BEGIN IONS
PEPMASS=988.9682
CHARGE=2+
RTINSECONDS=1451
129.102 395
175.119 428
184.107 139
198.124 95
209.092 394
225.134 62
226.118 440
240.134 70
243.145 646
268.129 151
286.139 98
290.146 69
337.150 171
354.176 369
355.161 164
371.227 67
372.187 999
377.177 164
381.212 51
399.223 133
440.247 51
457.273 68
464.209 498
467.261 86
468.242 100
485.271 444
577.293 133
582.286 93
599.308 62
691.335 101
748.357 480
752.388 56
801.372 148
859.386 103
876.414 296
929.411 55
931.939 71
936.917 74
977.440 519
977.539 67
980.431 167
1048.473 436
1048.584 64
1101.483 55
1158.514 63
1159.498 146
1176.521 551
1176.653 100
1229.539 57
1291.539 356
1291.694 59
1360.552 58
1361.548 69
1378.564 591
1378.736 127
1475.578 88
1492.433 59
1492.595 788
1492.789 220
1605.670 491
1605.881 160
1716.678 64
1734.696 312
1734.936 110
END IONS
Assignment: NKEINSDQATQGNISSDR 0.99
PTMs: none; Elemental formula: C77H129N27O34; Share of listed intensity explained: 44%; Backbone bonds with an ion: 14 of 17; Neutral mass: 1975.922 Da
Labelled peaks: 175.119 (y1) | 225.134 (b2-H2O) | 226.118 (b2-NH3) | 243.145 (b2) | 290.146 (y2) | 354.176 (b3-H2O) | 355.161 (b3-NH3) | 371.227 (int KEI) | 372.187 (b3) | 377.177 (y3) | 457.273 (a4) | 464.209 (y4) | 467.261 (b4-H2O) | 468.242 (b4-NH3) | 485.271 (b4) | 577.293 (y5) | 582.286 (b5-NH3) | 599.308 (b5) | 691.335 (y6) | 748.357 (y7) | 801.372 (b7) | 859.386 (y8-NH3) | 876.414 (y8) | 931.939 (y17++)

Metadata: The sample was sourced from Homo sapiens. Conditions of this sample: clinical group: histologically normal; time: adult; material: CD8+ T cells; extract: basic reversed-phase peptide fractionation; method: basic reversed-phase fractionation, LTQ Orbitrap Elite; fraction: 14. Digest: trypsin. Ion dissociation was performed by HCD.